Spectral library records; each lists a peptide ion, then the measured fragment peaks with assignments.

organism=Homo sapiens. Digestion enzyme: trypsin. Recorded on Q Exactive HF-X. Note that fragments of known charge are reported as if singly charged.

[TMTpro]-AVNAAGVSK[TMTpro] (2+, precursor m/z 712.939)
(136.076,5)
(155.163,3)
(158.092,3) <int NA-CO>
(160.875,2)
(169.097,6)
(173.150,4)
(175.119,16)
(176.160,3)
(178.167,3)
(179.170,3)
(186.088,3) <int NA>
(195.968,2)
(214.119,3) <int VN>
(230.170,36)
(232.177,8)
(233.180,18)
(233.187,2)
(235.107,2)
(248.194,2)
(282.181,5)
(285.156,4) <int VNA>
(300.445,7)
(304.230,4)
(305.214,35) <intact tag>
(314.146,4) <int NAAG>
(340.163,2)
(348.256,30) <a1>
(358.172,2)
(368.194,4)
(376.252,100) <b1>
(377.217,3)
(383.236,2)
(385.219,2)
(388.288,7)
(396.188,4)
(413.214,5)
(447.325,12) <a2>
(451.321,31) <y1>
(461.272,2)
(465.279,2)
(475.320,42) <b2>
(520.342,3) <y2-H2O>
(523.503,2)
(532.307,2)
(533.307,4)
(535.302,2)
(538.263,2)
(538.353,63) <y2>
(561.368,5) <a3>
(589.364,56) <b3>
(604.344,3)
(605.344,3)
(606.306,15)
(607.351,2)
(632.405,14) <a4>
(637.421,11) <y3>
(660.362,3)
(660.401,57) <b4>
(676.383,2)
(694.442,45) <y4>
(703.443,8) <a5>
(704.431,4) <p-NH3++>
(731.439,41) <b5>
(765.432,3)
(765.479,31) <y5>
(771.431,3) <b6-NH3>
(774.397,10)
(775.462,2)
(788.460,48) <b6>
(795.440,3)
(802.409,3)
(804.639,2)
(819.436,75)
(836.517,23) <y6>
(859.534,9) <a7>
(887.482,3)
(887.530,33) <b7>
(933.533,3) <y7-NH3>
(950.561,28) <y7>
(961.528,2)
(974.559,10) <b8>
(991.482,3)
(992.571,5)
(1038.587,2)
(1049.628,15) <y8>
(1060.597,2)
(1120.664,6)
(1192.697,4)
(1195.707,6)
(1246.712,7)
(1248.705,2)
(1250.721,2)
(1251.730,12)
(1263.603,8)
(1263.735,79)
(1265.628,5)
(1267.614,17)
(1268.748,85)
(1424.733,6)
(1424.873,72) <p>
Probability: 99%

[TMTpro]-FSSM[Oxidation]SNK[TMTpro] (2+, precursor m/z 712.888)
(110.072,2)
(173.150,3)
(175.119,5)
(178.167,1)
(179.170,2)
(201.172,1)
(209.712,2)
(209.719,1)
(230.170,23)
(232.177,4)
(233.180,9)
(233.187,2)
(248.194,2)
(276.216,7)
(300.443,2)
(305.214,20) <intact tag>
(323.226,1)
(348.257,2)
(388.288,8)
(424.288,22) <a1>
(451.321,14) <y1>
(452.283,25) <b1>
(495.326,2)
(511.321,3) <a2>
(520.237,2)
(539.316,11) <b2>
(548.338,2) <y2-NH3>
(556.342,4)
(565.364,13) <y2>
(579.309,2)
(598.353,10) <a3>
(608.339,3) <b3-H2O>
(626.348,11) <b3>
(634.386,1) <y3-H2O>
(635.370,1) <y3-NH3>
(652.396,14) <y3>
(660.365,5)
(666.342,1)
(671.884,2)
(685.432,4)
(691.376,1)
(700.396,1)
(709.383,5) <b4-CH4SO>
(709.418,10)
(735.434,9) <y4-CH4SO>
(742.405,2)
(749.360,2)
(754.378,3)
(768.422,1)
(773.384,2) <b4>
(779.422,1)
(796.414,4) <b5-CH4SO>
(799.433,1) <y4>
(804.416,3)
(822.466,9) <y5-CH4SO>
(856.449,1)
(860.417,1) <b5>
(882.465,2)
(886.463,1) <y5>
(892.454,1)
(896.430,1)
(901.447,2)
(909.498,14) <y6-CH4SO>
(910.454,6) <b6-CH4SO>
(911.446,4)
(928.472,6)
(968.461,1)
(971.477,1)
(973.497,4) <y6>
(974.462,2) <b6>
(976.491,2)
(992.470,1)
(1018.517,3)
(1056.567,9)
(1120.562,1)
(1128.599,6)
(1131.609,7)
(1156.612,1)
(1169.618,4)
(1175.630,3)
(1181.629,2)
(1182.618,9)
(1187.635,15)
(1192.597,1)
(1199.636,75)
(1205.653,100)
(1228.626,1)
(1248.613,5)
(1252.622,4)
(1263.633,10)
(1268.647,22)
(1289.737,2)
(1316.749,6)
(1343.746,3)
(1360.774,86)
(1406.747,1)
(1409.748,3)
(1424.771,13) <p>
Probability: 99%

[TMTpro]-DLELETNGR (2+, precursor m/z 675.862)
(110.072,16)
(112.087,8) <imm(R-NH3)>
(113.071,2)
(115.087,3)
(116.071,2)
(120.081,3)
(136.076,2)
(157.109,3) <y1-H2O>
(158.093,13) <y1-NH3>
(173.150,2)
(175.119,32) <y1>
(179.170,2)
(197.129,2)
(201.124,2)
(213.088,2)
(215.114,5) <y2-NH3>
(215.139,3)
(216.098,4)
(225.124,1)
(230.114,1)
(230.171,17)
(232.141,6) <y2>
(232.177,3)
(233.180,6)
(235.075,3)
(243.134,8)
(248.194,2)
(273.120,2) <int TNG>
(302.135,2)
(304.162,2)
(305.214,14) <intact tag>
(312.131,3)
(323.225,11)
(326.172,2)
(329.157,8) <y3-NH3>
(344.179,2)
(346.184,5) <y3>
(348.258,2)
(356.219,2) <int LEL>
(376.289,2)
(388.288,4)
(390.304,3)
(403.206,2)
(404.283,3)
(412.196,2)
(418.299,6)
(420.242,14) <b1>
(430.206,3) <y4-NH3>
(442.275,2)
(447.232,23) <y4>
(451.321,12)
(468.279,2)
(505.297,2)
(505.333,1) <a2>
(508.343,3)
(519.312,2)
(533.327,6) <b2>
(538.353,2)
(576.274,4) <y5>
(618.379,6)
(634.374,3) <a3>
(636.403,2)
(662.369,21) <b3>
(663.319,2)
(666.870,3)
(672.334,2) <y6-NH3>
(689.359,22) <y6>
(731.464,2)
(747.462,2) <a4>
(775.454,11) <b4>
(818.400,4) <y7>
(875.449,4)
(876.504,2) <a5>
(887.460,2)
(904.498,10) <b5>
(913.482,2) <y8-H2O>
(914.466,2) <y8-NH3>
(917.543,2)
(931.486,59) <y8>
(1029.483,3)
(1046.513,3)
(1102.532,3)
(1118.553,2)
(1121.555,4)
(1121.638,2)
(1128.552,3)
(1134.559,2)
(1146.559,3)
(1171.575,2)
(1172.551,14)
(1175.576,4)
(1178.573,18)
(1189.577,64)
(1189.659,10)
(1192.687,4)
(1195.597,100)
(1219.582,4)
(1224.600,6)
(1350.723,48) <p>
(1350.796,11)
Probability: 99%